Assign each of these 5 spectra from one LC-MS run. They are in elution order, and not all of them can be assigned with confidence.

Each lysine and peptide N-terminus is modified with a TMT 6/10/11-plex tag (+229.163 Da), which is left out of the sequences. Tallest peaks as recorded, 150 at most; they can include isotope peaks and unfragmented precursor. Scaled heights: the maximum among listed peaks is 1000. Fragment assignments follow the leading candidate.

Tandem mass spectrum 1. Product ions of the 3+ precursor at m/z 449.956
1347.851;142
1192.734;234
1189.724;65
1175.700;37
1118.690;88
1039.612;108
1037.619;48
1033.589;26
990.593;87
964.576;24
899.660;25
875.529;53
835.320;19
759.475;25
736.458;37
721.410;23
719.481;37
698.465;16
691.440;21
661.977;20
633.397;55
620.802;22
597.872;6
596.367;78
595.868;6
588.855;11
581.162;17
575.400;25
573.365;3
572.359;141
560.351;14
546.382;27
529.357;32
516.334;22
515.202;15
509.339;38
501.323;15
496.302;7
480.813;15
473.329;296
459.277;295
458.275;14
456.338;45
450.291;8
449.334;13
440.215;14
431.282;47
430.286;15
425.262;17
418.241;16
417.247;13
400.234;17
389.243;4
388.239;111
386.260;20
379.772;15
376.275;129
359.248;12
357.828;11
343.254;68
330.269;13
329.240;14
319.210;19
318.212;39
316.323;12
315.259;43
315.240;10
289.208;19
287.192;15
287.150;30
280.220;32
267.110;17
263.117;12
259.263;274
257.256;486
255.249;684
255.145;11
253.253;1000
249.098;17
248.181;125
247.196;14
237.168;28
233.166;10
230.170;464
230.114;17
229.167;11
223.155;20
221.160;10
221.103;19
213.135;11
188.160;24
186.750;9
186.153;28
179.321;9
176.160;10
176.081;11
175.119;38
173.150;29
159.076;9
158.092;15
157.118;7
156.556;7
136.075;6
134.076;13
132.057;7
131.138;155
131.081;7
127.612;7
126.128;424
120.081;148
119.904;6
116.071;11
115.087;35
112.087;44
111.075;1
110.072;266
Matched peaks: 230.170 [whole tag] | 126.128 [tag reporter] | 473.329 [y2] | 459.277 [b3] | 131.138 [tag reporter] | 120.081 [immonium F] | 1347.851 [prec] | 572.359 [b4] | 376.275 [y1] | 388.239 [b2] | 875.529 [b6] | 431.282 [a3] | 112.087 [immonium R-17] | 237.168 [y2^2] | 759.475 [y4-17] | 516.334 [y7^2] | 289.208 [a1] | 480.813 [y6^2] | 359.248 [y1-17] | 389.243 [b2 M+1] | 573.365 [b4 M+1]
Likeliest peptide: SAALFRPK (confidence 0.80)

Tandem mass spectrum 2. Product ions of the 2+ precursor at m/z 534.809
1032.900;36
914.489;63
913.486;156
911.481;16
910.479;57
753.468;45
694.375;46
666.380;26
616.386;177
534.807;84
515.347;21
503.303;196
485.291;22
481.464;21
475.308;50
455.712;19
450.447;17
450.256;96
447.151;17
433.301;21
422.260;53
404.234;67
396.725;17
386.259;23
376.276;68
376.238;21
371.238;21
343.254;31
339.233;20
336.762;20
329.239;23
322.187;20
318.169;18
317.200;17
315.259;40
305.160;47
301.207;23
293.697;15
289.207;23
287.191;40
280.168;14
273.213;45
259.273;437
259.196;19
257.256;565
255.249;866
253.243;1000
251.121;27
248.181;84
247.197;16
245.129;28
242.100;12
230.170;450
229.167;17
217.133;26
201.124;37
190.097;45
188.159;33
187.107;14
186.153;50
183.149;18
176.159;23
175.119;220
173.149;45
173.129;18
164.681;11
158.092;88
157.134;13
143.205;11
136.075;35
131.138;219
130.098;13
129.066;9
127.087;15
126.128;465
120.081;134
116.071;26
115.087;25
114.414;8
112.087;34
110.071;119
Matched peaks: 126.128 [tag reporter] | 230.170 [whole tag] | 175.119 [y1] | 131.138 [tag reporter] | 503.303 [b3] | 616.386 [b4] | 120.081 [immonium F] | 158.092 [y1-17] | 534.807 [prec^2] | 404.234 [b2] | 475.308 [a3] | 305.160 [y2-17] | 112.087 [immonium R-17] | 289.207 [a1] | 485.291 [b3-18] | 376.238 [a2] | 322.187 [y2] | 317.200 [b1]
Likeliest peptide: SSVLMFR (confidence 0.75)

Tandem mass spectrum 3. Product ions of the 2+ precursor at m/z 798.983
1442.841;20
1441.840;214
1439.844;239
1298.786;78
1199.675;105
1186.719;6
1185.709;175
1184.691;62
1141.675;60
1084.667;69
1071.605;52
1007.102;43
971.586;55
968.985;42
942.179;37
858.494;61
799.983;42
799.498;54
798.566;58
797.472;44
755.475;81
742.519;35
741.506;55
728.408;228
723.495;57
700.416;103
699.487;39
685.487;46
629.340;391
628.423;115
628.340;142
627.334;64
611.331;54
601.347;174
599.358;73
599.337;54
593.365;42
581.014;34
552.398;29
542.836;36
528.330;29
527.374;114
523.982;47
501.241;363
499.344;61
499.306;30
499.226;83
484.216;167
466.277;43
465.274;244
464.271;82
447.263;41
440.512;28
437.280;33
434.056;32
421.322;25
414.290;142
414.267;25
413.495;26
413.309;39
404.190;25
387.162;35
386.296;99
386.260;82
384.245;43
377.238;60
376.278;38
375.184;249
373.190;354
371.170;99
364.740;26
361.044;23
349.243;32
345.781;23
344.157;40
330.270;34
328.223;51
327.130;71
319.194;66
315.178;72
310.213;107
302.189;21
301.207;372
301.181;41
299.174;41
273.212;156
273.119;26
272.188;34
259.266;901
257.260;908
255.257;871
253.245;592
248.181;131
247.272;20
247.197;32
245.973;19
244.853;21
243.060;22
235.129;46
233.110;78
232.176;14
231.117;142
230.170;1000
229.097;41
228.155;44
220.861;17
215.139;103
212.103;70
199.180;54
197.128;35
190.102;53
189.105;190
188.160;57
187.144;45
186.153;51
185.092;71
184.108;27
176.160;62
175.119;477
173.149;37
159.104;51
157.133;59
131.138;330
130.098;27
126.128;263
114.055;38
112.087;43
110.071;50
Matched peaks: -
Likeliest peptide: none found

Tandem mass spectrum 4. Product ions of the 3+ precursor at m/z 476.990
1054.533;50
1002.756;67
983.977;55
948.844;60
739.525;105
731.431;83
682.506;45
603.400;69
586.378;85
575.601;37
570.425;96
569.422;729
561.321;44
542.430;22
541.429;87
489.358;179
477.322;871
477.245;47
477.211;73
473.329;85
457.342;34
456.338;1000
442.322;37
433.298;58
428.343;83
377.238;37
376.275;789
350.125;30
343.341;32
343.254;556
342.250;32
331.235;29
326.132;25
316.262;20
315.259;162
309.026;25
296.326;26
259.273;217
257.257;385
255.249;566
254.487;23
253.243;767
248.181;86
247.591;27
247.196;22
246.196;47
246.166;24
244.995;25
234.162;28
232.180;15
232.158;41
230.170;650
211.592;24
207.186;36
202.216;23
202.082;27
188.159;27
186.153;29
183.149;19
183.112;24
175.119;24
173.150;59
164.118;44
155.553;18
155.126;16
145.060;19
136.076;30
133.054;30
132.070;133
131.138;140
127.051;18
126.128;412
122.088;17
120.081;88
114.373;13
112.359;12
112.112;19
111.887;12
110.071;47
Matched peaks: 456.338 [b2] | 376.275 [y1] | 569.422 [b3] | 230.170 [whole tag] | 343.254 [b1] | 126.128 [tag reporter] | 489.358 [y2] | 315.259 [a1] | 131.138 [tag reporter] | 739.525 [b5] | 570.425 [b3 M+1] | 541.429 [a3] | 586.378 [y3-17] | 428.343 [a2] | 603.400 [y3] | 682.506 [b4] | 457.342 [b2 M+1] | 202.082 [int(SN)] | 542.430 [a3 M+1] | 316.262 [a1 M+1] | 145.060 [int(GS)] | 127.051 [int(GS-18)]
Likeliest peptide: LLLIGSNLK (confidence 0.98)
Theoretical neutral mass: 1427.9481 Da
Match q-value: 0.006
Protein: pyridoxal kinase (KIW84_021346, A0A9D4Y9M6)
Location: 200-208
Protein's organism: Pisum sativum

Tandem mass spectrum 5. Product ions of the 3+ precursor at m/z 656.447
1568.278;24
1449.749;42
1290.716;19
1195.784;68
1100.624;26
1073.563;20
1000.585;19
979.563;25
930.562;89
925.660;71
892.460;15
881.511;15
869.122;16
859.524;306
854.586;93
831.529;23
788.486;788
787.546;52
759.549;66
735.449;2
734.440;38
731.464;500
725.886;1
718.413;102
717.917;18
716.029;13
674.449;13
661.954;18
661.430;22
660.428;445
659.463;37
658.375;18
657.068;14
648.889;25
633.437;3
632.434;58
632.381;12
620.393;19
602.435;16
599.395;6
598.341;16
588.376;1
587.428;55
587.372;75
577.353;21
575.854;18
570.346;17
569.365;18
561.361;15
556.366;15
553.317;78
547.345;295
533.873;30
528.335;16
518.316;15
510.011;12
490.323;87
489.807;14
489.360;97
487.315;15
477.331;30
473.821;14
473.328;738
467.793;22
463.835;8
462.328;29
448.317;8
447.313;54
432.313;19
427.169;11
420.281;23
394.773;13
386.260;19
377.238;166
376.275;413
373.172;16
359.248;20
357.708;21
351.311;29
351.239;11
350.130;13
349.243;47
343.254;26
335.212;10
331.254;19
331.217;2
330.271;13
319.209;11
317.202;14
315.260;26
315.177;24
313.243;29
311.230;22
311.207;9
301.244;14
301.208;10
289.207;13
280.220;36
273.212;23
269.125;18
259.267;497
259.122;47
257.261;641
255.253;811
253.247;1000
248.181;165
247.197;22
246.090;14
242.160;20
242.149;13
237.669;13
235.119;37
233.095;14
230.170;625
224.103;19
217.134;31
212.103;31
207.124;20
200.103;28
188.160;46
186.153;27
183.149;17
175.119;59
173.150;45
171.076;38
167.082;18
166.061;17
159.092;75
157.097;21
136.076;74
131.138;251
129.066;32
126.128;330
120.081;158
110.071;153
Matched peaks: 230.170 [whole tag] | 376.275 [y1] | 126.128 [tag reporter] | 131.138 [tag reporter] | 489.360 [y2] | 854.586 [b4] | 1195.784 [b7] | 587.428 [b1] | 659.463 [y4] | 533.873 [b6^2] | 477.331 [b5^2] | 359.248 [y1-17]
Likeliest peptide: KPIGVLELGILK (confidence 0.90)
Theoretical neutral mass: 1966.3163 Da
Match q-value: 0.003
Probable second peptide in the scan: FIGIAGAASTMMNPK/3 at m/z 656.37, with 473.328 [y2] | 490.323 [b2] | 547.345 [b3] | 587.372 [y3] | 660.428 [b4] | 718.413 [y4] | 731.464 [b5] | 788.486 [b6] | 859.524 [b7] | 930.562 [b8]

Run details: Taxon: Lathyrus oleraceus subsp. oleraceus. Sample details: material: seed protein isolate. The proteins had been digested by trypsin. The mass spectrometer used for acquisition was Q Exactive.